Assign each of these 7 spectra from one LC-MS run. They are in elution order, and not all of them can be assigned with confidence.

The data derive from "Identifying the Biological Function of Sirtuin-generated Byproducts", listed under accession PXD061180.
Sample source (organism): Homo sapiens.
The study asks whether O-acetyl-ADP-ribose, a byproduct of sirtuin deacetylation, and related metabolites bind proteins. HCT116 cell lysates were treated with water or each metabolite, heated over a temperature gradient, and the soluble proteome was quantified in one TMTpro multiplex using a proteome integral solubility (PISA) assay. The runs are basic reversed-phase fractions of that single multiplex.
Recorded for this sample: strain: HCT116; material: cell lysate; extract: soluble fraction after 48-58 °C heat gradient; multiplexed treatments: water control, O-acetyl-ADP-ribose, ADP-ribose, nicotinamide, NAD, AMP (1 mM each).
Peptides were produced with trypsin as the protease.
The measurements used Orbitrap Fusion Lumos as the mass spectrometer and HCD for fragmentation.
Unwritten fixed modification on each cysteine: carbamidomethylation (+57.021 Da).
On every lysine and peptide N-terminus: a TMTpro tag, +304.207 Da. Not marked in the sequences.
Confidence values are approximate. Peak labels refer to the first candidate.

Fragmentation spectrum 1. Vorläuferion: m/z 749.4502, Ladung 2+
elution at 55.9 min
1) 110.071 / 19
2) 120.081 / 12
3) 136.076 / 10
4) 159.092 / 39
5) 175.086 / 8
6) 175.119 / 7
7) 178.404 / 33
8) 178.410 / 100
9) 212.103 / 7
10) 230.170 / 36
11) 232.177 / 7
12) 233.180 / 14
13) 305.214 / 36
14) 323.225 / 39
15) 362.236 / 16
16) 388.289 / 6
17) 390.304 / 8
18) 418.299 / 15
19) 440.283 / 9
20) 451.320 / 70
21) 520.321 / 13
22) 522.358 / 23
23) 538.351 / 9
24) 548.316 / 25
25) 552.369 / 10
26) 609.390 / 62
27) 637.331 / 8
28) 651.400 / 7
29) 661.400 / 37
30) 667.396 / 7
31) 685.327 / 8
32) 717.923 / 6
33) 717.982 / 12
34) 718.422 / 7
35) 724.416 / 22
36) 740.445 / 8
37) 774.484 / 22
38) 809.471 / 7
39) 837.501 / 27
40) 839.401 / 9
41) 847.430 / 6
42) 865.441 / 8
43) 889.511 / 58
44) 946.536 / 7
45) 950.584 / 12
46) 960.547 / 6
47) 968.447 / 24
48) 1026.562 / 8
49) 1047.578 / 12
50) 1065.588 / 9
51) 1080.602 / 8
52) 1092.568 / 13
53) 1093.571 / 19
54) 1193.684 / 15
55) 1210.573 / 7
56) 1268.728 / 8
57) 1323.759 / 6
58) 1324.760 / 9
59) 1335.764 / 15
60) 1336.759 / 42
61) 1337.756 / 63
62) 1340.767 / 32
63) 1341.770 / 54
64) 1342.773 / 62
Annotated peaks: 159.092 (imm. W), 305.214 (whole tag), 362.236 (b1), 451.320 (y1), 520.321 (a2), 548.316 (b2), 552.369 (y2), 609.390 (y3), 661.400 (b3), 724.416 (y4), 740.445 (precursor-H2O++), 774.484 (b4), 837.501 (y5), 889.511 (b5), 946.536 (b6), 950.584 (y6), 1047.578 (b7)
Ranking:
* GWLLDGTK, probability 99%

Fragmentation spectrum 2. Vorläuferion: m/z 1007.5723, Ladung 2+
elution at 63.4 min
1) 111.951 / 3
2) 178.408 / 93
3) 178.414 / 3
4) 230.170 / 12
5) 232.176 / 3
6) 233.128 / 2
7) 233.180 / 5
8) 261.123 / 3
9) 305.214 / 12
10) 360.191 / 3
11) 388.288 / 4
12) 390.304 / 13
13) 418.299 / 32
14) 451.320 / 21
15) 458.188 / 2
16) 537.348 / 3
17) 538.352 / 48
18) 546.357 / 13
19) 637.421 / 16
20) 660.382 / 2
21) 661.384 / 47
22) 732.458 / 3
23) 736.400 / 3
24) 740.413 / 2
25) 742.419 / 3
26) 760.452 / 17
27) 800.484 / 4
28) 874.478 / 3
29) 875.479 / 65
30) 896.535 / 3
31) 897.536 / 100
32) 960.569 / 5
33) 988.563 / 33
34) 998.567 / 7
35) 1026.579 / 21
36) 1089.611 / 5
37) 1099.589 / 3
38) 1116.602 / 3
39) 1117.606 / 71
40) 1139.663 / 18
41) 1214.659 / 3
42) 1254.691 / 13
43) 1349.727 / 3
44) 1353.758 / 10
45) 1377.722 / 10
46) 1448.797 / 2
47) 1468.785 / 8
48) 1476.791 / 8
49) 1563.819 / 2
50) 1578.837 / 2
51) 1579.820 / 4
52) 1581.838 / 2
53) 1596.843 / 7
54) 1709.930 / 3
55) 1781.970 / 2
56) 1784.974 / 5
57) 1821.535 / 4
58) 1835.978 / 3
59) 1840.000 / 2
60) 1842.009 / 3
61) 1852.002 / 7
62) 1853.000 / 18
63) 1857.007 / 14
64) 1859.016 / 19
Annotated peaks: 233.128 (internal PY-CO), 261.123 (internal PY), 305.214 (whole tag), 360.191 (internal PYV), 390.304 (a1), 418.299 (b1), 451.320 (y1), 458.188 (internal QDVD), 538.352 (y2), 546.357 (b2), 637.421 (y3), 661.384 (b3), 732.458 (a4), 760.452 (b4), 800.484 (y4), 875.479 (b5), 897.536 (y5), 960.569 (a6), 988.563 (b6), 998.567 (precursor-H2O++), 1026.579 (y6), 1089.611 (a7), 1099.589 (b7-H2O), 1117.606 (b7), 1139.663 (y7), 1214.659 (b8), 1254.691 (y8), 1349.727 (a9), 1353.758 (y9), 1377.722 (b9), 1448.797 (a10), 1468.785 (y10), 1476.791 (b10), 1563.819 (b11), 1578.837 (y11-H2O), 1579.820 (y11-NH3), 1596.843 (y11)
Ranking:
* LQDVDIEPYVSK, probability 99%

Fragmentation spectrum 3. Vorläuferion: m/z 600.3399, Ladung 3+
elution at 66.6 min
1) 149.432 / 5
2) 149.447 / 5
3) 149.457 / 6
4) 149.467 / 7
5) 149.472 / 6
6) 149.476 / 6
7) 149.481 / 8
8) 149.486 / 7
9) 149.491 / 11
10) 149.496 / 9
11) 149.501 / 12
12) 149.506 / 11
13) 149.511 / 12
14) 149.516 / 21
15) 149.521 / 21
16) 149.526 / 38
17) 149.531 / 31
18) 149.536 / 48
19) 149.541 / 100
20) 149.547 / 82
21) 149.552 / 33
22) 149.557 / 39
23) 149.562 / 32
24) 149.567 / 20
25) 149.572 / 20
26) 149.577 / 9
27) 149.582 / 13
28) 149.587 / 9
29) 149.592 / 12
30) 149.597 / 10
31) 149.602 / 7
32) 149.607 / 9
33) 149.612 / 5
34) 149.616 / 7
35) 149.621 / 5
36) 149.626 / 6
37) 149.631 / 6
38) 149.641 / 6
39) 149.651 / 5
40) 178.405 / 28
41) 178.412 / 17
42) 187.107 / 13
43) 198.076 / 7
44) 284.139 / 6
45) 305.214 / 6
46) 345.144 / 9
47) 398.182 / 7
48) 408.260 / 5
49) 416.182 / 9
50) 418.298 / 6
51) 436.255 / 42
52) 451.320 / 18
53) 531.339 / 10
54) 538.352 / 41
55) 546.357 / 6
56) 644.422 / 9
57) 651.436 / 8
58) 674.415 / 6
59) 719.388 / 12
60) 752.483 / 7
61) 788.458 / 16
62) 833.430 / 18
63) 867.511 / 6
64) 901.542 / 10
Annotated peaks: 305.214 (whole tag), 408.260 (a1), 436.255 (b1), 451.320 (y1), 538.352 (y2), 651.436 (y3), 719.388 (b3), 752.483 (y4), 833.430 (b4), 867.511 (y5)
Ranking:
* MPWNVDTLSK, probability 99%

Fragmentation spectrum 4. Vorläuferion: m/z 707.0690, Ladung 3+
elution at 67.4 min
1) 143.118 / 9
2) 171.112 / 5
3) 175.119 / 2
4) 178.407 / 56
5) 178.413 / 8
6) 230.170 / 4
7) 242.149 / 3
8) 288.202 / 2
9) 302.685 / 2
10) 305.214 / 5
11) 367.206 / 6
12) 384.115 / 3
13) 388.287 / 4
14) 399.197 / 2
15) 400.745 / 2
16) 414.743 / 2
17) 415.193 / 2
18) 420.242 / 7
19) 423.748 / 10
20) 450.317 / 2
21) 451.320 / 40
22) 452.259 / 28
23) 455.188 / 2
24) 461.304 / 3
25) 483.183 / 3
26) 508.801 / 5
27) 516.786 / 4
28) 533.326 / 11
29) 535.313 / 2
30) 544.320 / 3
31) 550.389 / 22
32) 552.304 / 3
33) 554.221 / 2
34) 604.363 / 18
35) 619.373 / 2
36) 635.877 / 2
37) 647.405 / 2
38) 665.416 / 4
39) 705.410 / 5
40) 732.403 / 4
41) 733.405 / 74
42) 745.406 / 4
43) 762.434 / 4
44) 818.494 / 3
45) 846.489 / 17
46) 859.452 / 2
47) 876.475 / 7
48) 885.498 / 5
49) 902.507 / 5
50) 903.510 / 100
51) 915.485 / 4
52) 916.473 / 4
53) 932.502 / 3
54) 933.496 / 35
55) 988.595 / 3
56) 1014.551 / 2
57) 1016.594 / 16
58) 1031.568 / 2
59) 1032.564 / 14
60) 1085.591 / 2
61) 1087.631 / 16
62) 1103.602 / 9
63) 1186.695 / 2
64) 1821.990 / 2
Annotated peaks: 143.118 (internal IG-CO), 171.112 (internal IG), 242.149 (internal GIA), 305.214 (whole tag), 384.115 (internal GNN(-nh3)D), 420.242 (b1), 451.320 (y1), 516.786 (y7++), 533.326 (b2), 550.389 (y2), 552.304 (y8++), 604.363 (b3), 647.405 (y3-H2O), 665.416 (y3), 705.410 (a4), 733.405 (b4), 745.406 (y4-NH3), 762.434 (y4), 818.494 (a5), 846.489 (b5), 859.452 (y5-NH3), 876.475 (y5), 885.498 (b6-H2O), 903.510 (b6), 915.485 (y6-H2O), 916.473 (y6-NH3), 933.496 (y6), 988.595 (a7), 1014.551 (y7-H2O), 1016.594 (b7), 1032.564 (y7), 1085.591 (y8-H2O), 1087.631 (b8), 1103.602 (y8), 1186.695 (b9)
Ranking:
* DLAEIGIAVGNN(-nh3)DVK, probability 70%

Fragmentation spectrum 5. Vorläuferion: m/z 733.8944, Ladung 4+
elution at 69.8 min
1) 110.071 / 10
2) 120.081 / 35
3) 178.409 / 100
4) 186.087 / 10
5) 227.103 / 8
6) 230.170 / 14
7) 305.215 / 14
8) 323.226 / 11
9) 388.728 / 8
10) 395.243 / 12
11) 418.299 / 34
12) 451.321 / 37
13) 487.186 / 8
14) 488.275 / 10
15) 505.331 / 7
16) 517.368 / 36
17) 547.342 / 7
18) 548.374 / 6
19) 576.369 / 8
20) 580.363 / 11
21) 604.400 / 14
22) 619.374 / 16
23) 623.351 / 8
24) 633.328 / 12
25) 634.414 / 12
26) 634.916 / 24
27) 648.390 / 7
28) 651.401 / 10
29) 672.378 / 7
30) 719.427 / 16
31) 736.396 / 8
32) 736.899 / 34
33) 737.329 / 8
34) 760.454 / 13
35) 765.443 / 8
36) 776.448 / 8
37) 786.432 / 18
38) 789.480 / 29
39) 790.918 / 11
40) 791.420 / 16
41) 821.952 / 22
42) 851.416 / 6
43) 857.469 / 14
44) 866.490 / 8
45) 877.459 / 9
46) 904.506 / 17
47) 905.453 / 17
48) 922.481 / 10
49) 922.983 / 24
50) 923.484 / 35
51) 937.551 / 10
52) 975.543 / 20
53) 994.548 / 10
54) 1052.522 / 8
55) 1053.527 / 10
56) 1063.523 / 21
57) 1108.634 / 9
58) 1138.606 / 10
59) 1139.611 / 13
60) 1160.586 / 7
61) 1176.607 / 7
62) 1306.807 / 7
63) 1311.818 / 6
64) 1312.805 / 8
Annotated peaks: 110.071 (imm. H), 305.215 (whole tag), 418.299 (b1), 451.321 (y1), 487.186 (internal PEME), 517.368 (b2), 580.363 (y2), 604.400 (b3), 651.401 (y3), 719.427 (b4), 737.329 (internal PEMEIH), 765.443 (y4), 776.448 (b5), 866.490 (y5), 904.506 (b6), 922.983 (y13++), 923.484 (y13++ 13C), 975.543 (b7)
Ranking:
* LVSDGQALPEMEIHLQ(deam)TNAEK, probability 45%
* LVSDGQALPEMEIHLQTNAEK picked at isotope +1, probability 10%

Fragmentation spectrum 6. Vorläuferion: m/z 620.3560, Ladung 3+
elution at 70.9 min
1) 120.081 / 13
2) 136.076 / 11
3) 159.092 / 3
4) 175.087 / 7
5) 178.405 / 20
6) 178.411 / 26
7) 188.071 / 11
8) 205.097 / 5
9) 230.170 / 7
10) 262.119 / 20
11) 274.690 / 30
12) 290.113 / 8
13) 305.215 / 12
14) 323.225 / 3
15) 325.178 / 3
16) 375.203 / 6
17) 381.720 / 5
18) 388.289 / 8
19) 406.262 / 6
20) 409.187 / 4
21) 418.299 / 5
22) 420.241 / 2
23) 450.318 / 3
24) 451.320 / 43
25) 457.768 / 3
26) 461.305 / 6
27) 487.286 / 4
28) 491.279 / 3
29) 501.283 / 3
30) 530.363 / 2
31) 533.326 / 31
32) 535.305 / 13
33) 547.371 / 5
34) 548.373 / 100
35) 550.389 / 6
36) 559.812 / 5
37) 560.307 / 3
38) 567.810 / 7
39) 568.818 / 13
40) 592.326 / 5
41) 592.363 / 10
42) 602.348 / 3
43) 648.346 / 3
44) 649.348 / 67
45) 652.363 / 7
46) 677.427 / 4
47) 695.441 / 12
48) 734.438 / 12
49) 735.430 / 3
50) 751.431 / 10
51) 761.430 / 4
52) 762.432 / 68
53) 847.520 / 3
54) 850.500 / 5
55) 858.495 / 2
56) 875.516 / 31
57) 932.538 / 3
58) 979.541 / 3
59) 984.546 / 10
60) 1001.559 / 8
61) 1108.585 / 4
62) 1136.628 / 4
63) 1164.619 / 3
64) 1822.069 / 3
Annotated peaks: 120.081 (imm. F), 136.076 (imm. Y), 274.690 (y2++), 290.113 (internal GS(-h2o)Y), 305.215 (whole tag), 406.262 (b1), 451.320 (y1), 530.363 (y2-H2O), 535.305 (b2), 548.373 (y2), 649.348 (b3), 677.427 (y3-H2O), 695.441 (y3), 734.438 (a4), 762.432 (b4), 847.520 (a5), 875.516 (b5), 932.538 (b6), 984.546 (y6), 1001.559 (b7), 1136.628 (a8), 1164.619 (b8)
Ranking:
* TENLLGS(-h2o)YFPK, probability 90%

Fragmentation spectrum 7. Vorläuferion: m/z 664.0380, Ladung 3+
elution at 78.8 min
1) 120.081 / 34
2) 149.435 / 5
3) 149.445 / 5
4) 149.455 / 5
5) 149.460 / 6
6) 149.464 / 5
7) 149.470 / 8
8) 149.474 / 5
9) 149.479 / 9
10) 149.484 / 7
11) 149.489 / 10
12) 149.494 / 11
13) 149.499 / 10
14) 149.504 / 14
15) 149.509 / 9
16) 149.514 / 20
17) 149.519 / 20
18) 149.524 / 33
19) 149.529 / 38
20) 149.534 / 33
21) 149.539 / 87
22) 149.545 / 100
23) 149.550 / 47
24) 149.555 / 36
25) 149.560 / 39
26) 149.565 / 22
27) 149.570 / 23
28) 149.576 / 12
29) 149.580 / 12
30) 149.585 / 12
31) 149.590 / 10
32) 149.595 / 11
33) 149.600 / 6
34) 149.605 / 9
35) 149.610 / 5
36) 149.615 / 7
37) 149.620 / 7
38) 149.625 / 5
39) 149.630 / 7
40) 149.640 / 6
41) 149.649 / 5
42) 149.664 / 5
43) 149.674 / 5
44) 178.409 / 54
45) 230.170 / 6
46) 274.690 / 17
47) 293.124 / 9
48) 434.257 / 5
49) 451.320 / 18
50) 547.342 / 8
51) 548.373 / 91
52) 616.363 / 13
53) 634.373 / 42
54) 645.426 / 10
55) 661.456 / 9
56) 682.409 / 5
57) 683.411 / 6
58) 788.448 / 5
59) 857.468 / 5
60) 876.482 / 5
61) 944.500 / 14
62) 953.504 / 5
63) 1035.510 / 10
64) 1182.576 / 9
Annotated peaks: 120.081 (imm. F), 274.690 (y2++), 434.257 (b1), 451.320 (y1), 547.342 (b2), 548.373 (y2), 616.363 (b3-H2O), 634.373 (b3), 661.456 (y3), 788.448 (b5), 857.468 (b6-H2O), 1035.510 (b7), 1182.576 (b8)
Ranking:
* ELSPGSCFFLPK, probability 99%